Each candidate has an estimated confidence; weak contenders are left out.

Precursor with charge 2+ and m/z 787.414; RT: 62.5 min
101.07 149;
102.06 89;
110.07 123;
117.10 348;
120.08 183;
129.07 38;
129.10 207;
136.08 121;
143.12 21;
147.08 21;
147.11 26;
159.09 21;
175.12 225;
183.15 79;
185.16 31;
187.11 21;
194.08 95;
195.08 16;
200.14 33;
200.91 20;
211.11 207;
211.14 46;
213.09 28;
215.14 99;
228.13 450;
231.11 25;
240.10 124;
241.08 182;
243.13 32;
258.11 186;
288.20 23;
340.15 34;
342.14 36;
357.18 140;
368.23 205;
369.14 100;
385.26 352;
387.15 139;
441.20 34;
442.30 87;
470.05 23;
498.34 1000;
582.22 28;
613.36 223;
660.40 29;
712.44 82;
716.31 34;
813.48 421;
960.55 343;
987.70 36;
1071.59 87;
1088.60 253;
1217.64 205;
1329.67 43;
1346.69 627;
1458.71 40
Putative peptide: VQEEQFTVDLPLR 99%
Molecular formula: C70H112N18O23 | Calculated monoisotopic mass: 1572.8148 Da | Bond coverage: 11 of 12 | Measured neutral mass: 1572.813 Da | Order not shown by the fragments: V1-Q2
Ion assignments: y4 = 498.34, y11 = 1346.69, b2 = 228.13, y7 = 813.48, y3 = 385.26, y8 = 960.55, y9 = 1088.60, y1 = 175.12, y5 = 613.36, b2-NH3 = 211.11, y3-NH3 = 368.23, y10 = 1217.64, QE internal = 258.11, F immonium = 120.08, Q immonium = 101.07, b3 = 357.18, QEE internal = 387.15, QE-H2O internal = 240.10, QEE-H2O internal = 369.14, E immonium = 102.06, y9-NH3 = 1071.59, y6 = 712.44, LP-CO internal = 183.15, LP internal = 211.14, y11-NH3 = 1329.67, b3-NH3 = 340.15, a2 = 200.14, y2 = 288.20

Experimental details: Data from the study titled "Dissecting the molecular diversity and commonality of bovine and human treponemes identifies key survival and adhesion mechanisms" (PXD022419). Sample conditions: material: cell pellet. The protein sample was treated with trypsin for digestion. The measurements were made on Q Exactive.